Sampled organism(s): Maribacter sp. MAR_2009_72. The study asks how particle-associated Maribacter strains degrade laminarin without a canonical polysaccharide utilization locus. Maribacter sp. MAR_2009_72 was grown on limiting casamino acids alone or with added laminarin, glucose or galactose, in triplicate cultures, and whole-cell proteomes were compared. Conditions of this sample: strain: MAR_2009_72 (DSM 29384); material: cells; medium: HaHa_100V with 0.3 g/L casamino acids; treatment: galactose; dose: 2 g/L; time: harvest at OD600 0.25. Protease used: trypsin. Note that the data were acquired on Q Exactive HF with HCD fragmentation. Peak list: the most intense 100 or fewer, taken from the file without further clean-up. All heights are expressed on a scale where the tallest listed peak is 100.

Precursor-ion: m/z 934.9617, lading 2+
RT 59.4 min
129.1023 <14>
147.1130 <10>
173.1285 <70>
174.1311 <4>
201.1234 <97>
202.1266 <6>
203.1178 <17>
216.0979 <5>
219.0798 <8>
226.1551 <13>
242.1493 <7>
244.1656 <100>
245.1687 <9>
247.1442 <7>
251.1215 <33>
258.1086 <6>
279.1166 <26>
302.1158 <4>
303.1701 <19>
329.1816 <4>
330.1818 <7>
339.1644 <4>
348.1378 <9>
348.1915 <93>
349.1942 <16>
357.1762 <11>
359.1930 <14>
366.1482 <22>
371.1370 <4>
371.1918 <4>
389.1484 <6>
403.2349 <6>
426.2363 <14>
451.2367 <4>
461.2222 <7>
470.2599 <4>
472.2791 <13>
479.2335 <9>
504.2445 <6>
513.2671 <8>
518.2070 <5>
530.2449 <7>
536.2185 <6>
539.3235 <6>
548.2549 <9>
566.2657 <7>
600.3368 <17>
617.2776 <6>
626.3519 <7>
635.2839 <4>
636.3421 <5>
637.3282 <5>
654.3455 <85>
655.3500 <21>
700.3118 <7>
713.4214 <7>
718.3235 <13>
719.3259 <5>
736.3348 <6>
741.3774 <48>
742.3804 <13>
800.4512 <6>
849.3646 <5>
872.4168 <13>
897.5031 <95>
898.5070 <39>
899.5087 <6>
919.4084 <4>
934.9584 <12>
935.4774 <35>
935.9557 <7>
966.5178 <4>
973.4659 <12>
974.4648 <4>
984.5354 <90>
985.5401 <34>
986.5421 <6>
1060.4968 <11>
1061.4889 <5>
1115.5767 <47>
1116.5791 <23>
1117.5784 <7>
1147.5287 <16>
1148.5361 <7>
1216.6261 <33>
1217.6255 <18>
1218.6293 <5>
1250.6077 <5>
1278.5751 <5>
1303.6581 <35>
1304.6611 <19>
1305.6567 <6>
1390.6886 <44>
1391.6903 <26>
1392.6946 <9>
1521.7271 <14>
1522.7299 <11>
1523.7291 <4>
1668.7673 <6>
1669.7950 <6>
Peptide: TVFMSSTMSPSLQLDPK, probability 0.99
Formula: C81H133N19O27S2 | Calculated mass: 1867.9060 Da | Matched intensity: 79% | Backbone bonds with an ion: 15 of 16 | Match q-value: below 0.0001 | Observed mass: 1867.909 Da | Residues the ladder does not order: T1-V2
Peak labels: 129.1023 -> y1-H2O, 147.1130 -> y1, 173.1285 -> a2, 174.1311 -> a2 isotope, 201.1234 -> b2, 202.1266 -> b2 isotope, 219.0798 -> int MS, 226.1551 -> y2-H2O, 242.1493 -> int LQ, 244.1656 -> y2, 245.1687 -> y2 isotope, 247.1442 -> int VF, 251.1215 -> int FM-CO, 279.1166 -> int FM, 329.1816 -> int SLQ, 330.1818 -> b3-H2O, 348.1378 -> int FMS-H2O, 348.1915 -> b3, 349.1942 -> b3 isotope, 357.1762 -> int QLD, 359.1930 -> y3, 366.1482 -> int FMS, 426.2363 -> int PSLQ, 451.2367 -> a4, 461.2222 -> b4-H2O, 470.2599 -> int LQLD, 472.2791 -> y4, 479.2335 -> b4, 548.2549 -> b5-H2O, 566.2657 -> b5, 600.3368 -> y5, 635.2839 -> b6-H2O, 654.3455 -> int PSLQLD, 655.3500 -> int PSLQLD isotope, 713.4214 -> y6, 736.3348 -> b7-H2O, 800.4512 -> y7, 897.5031 -> y8, 898.5070 -> y8 isotope, 899.5087 -> y8 2nd isotope, 934.9584 -> p++, 966.5178 -> y9-H2O, 984.5354 -> y9, 985.5401 -> y9 isotope, 986.5421 -> y9 2nd isotope, 1115.5767 -> y10, 1116.5791 -> y10 isotope, 1117.5784 -> y10 2nd isotope, 1216.6261 -> y11, 1217.6255 -> y11 isotope, 1218.6293 -> y11 2nd isotope, 1303.6581 -> y12, 1304.6611 -> y12 isotope, 1305.6567 -> y12 2nd isotope, 1390.6886 -> y13, 1391.6903 -> y13 isotope, 1392.6946 -> y13 2nd isotope, 1521.7271 -> y14, 1522.7299 -> y14 isotope, 1523.7291 -> y14 2nd isotope